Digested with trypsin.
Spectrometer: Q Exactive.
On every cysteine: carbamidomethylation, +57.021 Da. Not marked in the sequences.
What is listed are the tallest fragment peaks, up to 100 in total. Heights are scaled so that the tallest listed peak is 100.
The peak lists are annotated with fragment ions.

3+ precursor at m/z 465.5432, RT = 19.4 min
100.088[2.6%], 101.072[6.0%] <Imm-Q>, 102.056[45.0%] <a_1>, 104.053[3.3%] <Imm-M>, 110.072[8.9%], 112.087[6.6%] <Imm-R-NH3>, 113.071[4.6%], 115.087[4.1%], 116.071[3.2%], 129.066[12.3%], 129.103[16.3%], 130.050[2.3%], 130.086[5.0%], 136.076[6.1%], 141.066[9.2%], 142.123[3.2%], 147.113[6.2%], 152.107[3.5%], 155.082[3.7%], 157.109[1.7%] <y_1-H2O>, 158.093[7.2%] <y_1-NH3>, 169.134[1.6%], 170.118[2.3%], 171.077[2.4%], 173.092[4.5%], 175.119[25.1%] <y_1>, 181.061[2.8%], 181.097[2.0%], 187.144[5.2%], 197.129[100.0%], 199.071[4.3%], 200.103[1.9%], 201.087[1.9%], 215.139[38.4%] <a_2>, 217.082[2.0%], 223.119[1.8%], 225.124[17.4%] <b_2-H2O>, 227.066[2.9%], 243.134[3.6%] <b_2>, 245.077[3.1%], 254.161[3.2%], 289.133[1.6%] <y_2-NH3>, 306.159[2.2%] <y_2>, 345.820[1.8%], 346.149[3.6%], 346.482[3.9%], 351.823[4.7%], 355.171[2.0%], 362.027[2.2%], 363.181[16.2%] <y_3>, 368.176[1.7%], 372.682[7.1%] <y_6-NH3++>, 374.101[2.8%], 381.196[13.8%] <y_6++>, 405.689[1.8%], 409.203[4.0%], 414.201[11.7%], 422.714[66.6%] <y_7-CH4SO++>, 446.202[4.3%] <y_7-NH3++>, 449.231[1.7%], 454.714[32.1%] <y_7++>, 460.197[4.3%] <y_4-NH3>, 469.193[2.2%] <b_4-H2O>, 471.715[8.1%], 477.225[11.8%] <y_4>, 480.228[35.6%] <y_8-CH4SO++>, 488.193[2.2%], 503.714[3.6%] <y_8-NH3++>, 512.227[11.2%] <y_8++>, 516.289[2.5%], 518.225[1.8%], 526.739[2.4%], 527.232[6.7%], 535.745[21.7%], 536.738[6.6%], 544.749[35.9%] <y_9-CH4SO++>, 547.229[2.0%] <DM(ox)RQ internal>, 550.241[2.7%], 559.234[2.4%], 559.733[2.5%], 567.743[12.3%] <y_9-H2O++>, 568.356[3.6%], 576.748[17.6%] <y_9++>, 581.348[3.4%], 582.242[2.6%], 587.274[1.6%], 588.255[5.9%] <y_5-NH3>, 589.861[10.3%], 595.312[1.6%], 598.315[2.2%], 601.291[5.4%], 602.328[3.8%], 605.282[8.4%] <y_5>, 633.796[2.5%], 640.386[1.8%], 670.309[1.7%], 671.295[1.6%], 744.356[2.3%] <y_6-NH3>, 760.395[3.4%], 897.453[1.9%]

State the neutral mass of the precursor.
The calculation (m/z − 1.00728) × 3 returns 1393.608 Da.

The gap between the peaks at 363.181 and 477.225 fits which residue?
A difference of 114.044 is observed; it matches asparagine (N), residue mass 114.043.

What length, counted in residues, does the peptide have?
11 residues long.

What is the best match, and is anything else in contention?
#1 ELEDM(ox)RQNGMR (prob. 99%)

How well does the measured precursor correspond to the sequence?
The computed m/z is 465.5432; the error is therefore 0.0 ppm.

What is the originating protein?
E2 ubiquitin-conjugating enzyme (ube2l3a, A0A671TQB6), residues 10 to 20.

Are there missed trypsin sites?
The enzyme failed to cut after R6, giving a count of 1.

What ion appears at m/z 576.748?
The ion y_9++ accounts for m/z 576.748: the last 9 residues (EDMRQNGMR), charge 2+.